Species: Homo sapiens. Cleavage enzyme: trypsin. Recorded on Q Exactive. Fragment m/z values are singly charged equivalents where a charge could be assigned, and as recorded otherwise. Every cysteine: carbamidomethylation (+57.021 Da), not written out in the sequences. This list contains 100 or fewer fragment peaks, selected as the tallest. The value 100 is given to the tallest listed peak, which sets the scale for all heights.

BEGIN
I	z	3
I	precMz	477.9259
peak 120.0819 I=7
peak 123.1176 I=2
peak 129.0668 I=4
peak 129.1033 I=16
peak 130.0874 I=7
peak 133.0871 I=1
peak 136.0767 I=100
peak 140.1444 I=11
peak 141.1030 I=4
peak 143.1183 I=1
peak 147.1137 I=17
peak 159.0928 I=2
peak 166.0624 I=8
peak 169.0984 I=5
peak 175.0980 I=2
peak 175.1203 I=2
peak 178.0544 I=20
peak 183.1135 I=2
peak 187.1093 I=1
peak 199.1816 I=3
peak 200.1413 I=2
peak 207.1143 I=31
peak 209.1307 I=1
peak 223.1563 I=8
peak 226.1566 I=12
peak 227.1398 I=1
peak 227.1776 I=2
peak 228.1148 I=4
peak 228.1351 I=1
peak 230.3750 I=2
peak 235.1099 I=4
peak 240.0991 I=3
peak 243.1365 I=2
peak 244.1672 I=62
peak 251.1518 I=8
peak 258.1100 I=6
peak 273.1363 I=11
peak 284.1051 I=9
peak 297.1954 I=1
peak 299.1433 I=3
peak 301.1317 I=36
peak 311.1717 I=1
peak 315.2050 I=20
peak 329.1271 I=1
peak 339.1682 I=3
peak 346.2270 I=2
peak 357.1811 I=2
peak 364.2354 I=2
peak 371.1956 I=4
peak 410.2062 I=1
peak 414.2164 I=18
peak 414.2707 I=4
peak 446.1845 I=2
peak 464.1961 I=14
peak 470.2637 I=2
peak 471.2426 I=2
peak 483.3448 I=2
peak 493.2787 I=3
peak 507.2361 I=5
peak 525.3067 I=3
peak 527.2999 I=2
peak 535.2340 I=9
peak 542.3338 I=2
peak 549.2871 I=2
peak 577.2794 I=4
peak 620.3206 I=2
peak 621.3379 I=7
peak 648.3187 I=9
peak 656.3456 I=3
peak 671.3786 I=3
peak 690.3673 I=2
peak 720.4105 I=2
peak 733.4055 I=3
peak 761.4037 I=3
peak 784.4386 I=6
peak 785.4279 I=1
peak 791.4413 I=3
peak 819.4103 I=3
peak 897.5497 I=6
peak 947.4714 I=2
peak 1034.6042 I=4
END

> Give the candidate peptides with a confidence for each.
AYYHLLEQVAPK
Confidence in the match: 99%

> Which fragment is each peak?
y(1)-H2O (129.1033), y(1)-NH3 (130.0874), imm Y (136.0767), internal AP-CO (141.1030), y(1) (147.1137), internal AP (169.0984), internal LL-CO (199.1816), internal QV-CO (200.1413), a(2) (207.1143), internal HL-CO (223.1563), y(2)-H2O (226.1566), y(2)-NH3 (227.1398), internal LL (227.1776), internal QV (228.1351), b(2) (235.1099), internal EQ-H2O (240.0991), internal LE (243.1365), y(2) (244.1672), internal HL (251.1518), internal EQ (258.1100), internal YH-CO (273.1363), y(3)-H2O (297.1954), internal YH (301.1317), y(3) (315.2050), internal EQV-H2O (339.1682), internal EQV (357.1811), internal HLL (364.2354), internal LEQ (371.1956), internal YHL (414.2164), y(4) (414.2707), internal YYH (464.1961), internal LEQV (470.2637), internal HLLE (493.2787), a(4) (507.2361), y(5)-NH3 (525.3067), internal YHLL (527.2999), b(4) (535.2340), y(5) (542.3338), internal YYHL (577.2794), a(5) (620.3206), b(5) (648.3187), y(6) (671.3786), a(6) (733.4055), b(6) (761.4037), y(8) (897.5497), y(9) (1034.6042)

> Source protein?
Plastin-2 (LCP1, P13796), residues 298 to 309.

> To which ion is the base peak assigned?
At m/z 136.0767 the ion is imm Y, which denotes the immonium ion of tyrosine.